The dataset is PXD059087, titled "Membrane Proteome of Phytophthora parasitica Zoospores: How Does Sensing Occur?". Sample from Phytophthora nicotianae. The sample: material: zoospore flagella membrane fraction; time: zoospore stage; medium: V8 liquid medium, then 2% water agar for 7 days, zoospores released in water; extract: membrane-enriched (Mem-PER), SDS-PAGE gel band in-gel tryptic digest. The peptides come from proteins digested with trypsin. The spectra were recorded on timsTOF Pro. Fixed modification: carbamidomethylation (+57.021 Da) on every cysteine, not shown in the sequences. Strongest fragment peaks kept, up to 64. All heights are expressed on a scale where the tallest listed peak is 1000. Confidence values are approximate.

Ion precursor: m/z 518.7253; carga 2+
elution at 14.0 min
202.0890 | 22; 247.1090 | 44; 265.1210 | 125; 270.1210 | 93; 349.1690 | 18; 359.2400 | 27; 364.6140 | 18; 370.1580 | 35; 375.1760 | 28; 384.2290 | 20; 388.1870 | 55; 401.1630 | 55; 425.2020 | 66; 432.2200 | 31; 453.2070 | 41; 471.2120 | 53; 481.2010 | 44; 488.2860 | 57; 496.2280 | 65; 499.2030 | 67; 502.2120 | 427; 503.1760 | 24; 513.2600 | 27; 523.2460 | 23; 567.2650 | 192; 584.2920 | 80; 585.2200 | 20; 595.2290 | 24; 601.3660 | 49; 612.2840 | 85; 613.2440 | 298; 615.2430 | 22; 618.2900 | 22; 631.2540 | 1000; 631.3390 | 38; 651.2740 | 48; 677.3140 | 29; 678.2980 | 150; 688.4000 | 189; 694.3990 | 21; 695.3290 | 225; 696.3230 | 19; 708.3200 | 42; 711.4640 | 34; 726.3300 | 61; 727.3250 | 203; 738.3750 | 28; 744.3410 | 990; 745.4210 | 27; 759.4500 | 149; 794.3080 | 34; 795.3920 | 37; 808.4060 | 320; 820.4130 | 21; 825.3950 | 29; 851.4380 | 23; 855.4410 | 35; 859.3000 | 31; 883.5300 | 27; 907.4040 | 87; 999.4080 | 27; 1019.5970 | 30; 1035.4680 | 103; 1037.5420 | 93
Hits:
1. EYLETMHN (0.99)
Cleavages seen: 6 of 7 | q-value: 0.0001 | Source protein: Glycerol-3-phosphate dehydrogenase (AM587_10005591, W2GX94) | Protein positions: 608-615 | Species: Phytophthora nicotianae | Observed mass: 1035.436 Da | Residues the ladder does not order: H7-N8
Interpreted peaks:
mz,ion
265.1210,a2
270.1210,y2
370.1580,internal TMH
388.1870,b3-H2O
401.1630,y3
499.2030,internal ETMH
502.2120,y4
613.2440,y5-H2O
631.2540,y5
726.3300,y6-H2O
744.3410,y6
907.4040,y7